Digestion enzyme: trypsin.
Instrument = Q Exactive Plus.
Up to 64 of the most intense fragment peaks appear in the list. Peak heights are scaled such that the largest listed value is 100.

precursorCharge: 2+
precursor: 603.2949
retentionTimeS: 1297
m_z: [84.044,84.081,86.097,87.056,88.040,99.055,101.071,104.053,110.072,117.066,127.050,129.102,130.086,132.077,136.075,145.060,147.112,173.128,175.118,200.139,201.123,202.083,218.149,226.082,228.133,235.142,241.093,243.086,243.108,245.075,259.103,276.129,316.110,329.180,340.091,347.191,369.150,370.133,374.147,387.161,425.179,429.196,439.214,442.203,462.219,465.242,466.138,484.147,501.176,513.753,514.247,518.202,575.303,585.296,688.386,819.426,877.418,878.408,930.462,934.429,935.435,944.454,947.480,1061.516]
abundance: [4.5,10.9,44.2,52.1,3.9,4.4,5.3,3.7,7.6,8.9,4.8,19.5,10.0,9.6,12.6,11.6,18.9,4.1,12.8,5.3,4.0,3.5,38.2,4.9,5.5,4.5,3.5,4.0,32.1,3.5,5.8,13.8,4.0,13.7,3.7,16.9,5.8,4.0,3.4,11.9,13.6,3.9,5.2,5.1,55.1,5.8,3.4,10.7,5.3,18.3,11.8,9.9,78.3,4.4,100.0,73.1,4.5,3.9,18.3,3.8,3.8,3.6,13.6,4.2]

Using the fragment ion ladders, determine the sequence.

The precursor has m/z 603.2949 and charge 2+, which gives a neutral mass of 1204.575 Da.

y-ion ladder, read starting at the C-terminus, from H2O plus a proton (19.018):
y1 147.112: +128.094 = K
y2 218.149: +71.037 = A
y3 347.191: +129.042 = E
y4 462.219: +115.028 = D
y5 575.303: +113.084 = L/I
y6 688.386: +113.083 = L/I
y7 819.426: +131.040 = M
y8 947.480: +128.054 = Q
Beyond the last y ion, up to the whole peptide (MH+): 258.10 = possibly E + E

For the b series, read from the N-terminus and start from a proton (1.007):
b2 145.060: +144.053 = possibly G + S
b3 259.103: +114.043 = N
b4 387.161: +128.058 = Q
b5 518.202: +131.041 = M

Sequence with mass gaps: [144.053]NQMLLDEAK. I and L are not distinguished.

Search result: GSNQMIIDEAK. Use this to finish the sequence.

Gap 144.053 -> GS (144.053)
Peptide mass: 1204.576 Da (calculated).

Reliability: confident
Peak labels: 84.044: immonium E-H2O, 84.081: immonium K-NH3, 86.097: immonium L/I, 87.056: immonium N, 88.040: immonium D, 101.071: immonium Q, 104.053: immonium M, 117.066: a2, 127.050: b2-H2O, 129.102: y1-H2O, 130.086: y1-NH3, 145.060: b2, 147.112: y1, 200.139: y2-H2O, 201.123: y2-NH3, 202.083: internal SN, 218.149: y2, 241.093: b3-H2O, 243.108: internal NQ, 245.075: internal DE, 259.103: b3, 316.110: internal DEA, 329.180: y3-H2O, 347.191: y3, 369.150: b4-H2O, 370.133: b4-NH3, 374.147: internal NQM, 387.161: b4, 429.196: internal IDEA, 462.219: y4, 465.242: y8-H2O++, 501.176: b5-NH3, 518.202: b5, 575.303: y5, 688.386: y6, 819.426: y7, 930.462: y8-NH3, 947.480: y8